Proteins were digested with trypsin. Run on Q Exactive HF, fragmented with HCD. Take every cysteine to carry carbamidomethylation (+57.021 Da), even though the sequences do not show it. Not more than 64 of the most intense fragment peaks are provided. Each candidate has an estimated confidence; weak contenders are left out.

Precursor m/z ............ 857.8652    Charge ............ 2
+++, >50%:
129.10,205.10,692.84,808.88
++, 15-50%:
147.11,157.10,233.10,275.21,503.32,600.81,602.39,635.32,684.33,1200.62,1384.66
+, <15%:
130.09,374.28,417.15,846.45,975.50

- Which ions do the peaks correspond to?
  147.11,y1
275.21,y2
374.28,y3
503.32,y4
602.39,y5
846.45,y7
975.50,y8
1200.62,y10
600.81,y10²⁺
233.10,b2
129.10,y1-H2O
130.09,y1-NH3
635.32,y11-H3PO4²⁺
1384.66,y12-H3PO4
692.84,y12-H3PO4²⁺
417.15,b4-H3PO4
205.10,a2
808.88,parent-H3PO4²⁺

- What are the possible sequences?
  {"TMDS(+79.97)PQEEDVEVKK": "very strong, 99%"}

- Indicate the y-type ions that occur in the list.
  y1, y2, y3, y4, y5, y7, y8 and y10.

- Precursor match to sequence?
  Using the theoretical m/z of 857.8657, one obtains an error of -0.6 ppm.

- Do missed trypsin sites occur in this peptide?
  The peptide has 1, after K13.